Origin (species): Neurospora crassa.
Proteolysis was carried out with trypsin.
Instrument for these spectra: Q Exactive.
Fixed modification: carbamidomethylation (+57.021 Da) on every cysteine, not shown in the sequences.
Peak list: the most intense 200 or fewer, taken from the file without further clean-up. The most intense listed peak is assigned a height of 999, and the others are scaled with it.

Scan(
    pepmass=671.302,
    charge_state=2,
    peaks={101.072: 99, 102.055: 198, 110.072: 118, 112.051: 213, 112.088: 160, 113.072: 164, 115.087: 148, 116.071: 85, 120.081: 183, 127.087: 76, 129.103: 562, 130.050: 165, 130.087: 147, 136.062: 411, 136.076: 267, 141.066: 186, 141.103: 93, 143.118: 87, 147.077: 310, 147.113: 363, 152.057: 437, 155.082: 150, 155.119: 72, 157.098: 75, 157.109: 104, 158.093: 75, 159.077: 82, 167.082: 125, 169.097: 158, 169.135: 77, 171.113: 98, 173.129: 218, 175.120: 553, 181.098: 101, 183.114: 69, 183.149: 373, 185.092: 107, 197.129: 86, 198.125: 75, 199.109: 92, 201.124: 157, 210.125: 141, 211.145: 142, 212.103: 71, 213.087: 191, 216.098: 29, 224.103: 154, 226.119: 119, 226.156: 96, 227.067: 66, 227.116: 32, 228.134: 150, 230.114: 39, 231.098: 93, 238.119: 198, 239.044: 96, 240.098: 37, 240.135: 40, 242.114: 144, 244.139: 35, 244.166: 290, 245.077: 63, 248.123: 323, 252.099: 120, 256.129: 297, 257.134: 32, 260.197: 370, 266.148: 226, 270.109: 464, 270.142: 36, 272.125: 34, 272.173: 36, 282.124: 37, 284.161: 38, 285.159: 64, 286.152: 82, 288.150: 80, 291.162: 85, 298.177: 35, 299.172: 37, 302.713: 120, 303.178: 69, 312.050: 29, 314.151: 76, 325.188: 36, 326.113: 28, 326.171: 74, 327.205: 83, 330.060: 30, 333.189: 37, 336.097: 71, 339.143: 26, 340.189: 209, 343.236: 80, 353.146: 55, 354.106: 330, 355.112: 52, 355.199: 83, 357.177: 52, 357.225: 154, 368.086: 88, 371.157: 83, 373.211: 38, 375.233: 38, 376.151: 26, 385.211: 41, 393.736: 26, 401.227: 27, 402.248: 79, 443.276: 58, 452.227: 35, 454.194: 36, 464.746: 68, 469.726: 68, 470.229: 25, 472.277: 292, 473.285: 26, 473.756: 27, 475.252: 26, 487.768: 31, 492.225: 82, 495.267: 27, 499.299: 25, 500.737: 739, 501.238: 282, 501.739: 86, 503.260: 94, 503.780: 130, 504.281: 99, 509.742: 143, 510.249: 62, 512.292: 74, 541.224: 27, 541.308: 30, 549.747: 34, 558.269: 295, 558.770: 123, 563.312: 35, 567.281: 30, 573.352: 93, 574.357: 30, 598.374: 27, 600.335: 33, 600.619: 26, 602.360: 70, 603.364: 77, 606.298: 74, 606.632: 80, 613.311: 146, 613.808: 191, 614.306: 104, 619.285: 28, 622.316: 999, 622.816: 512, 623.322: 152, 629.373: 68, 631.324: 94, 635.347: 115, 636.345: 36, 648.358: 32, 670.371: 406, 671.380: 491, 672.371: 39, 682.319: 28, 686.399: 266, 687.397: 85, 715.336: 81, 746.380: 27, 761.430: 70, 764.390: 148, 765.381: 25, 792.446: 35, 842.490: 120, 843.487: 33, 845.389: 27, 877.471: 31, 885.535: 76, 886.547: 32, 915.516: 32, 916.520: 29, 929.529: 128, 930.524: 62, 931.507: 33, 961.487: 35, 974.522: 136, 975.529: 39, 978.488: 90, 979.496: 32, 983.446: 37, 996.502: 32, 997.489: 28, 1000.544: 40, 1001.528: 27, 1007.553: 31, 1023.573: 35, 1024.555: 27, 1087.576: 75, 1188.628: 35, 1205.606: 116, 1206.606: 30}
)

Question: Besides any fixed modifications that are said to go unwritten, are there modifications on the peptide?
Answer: Yes, the peptide carries phosphorylation on S1.

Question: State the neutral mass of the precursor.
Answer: 1340.589 Da, i.e. (m/z − 1.00728) × 2.

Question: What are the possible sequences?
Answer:
1. S(ph)AEPIEYPDIK | secure

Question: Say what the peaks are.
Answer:
y1 147.113
y2 260.197
y4 472.277
y5 635.347
y6 764.390
y7 877.471
y8 974.522
y8(2+) 487.768
b2 239.044
b3 368.086
y1-H2O 129.103
y1-NH3 130.087
y6-H2O 746.380
b2-H3PO4 141.066
b3-H3PO4 270.109
precursor-H3PO4(2+) 622.316
int. PDI 326.171
int. EPI 340.189
int. YPD 376.151
int. PIEYPD 715.336
E immonium 102.055
Y immonium 136.076
y4+i 473.285
precursor-H3PO4(2+)+i 622.816
precursor-H3PO4(2+)+2i 623.322
y5+i 636.345
y8+i 975.529

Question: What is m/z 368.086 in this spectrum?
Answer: At m/z 368.086: b3, corresponding to the first 3 residues (SAE), charge 1+.

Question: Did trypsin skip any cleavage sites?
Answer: Zero.

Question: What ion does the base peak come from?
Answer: Peak at m/z 622.316, assigned precursor-H3PO4(2+): the whole peptide after loss of phosphoric acid.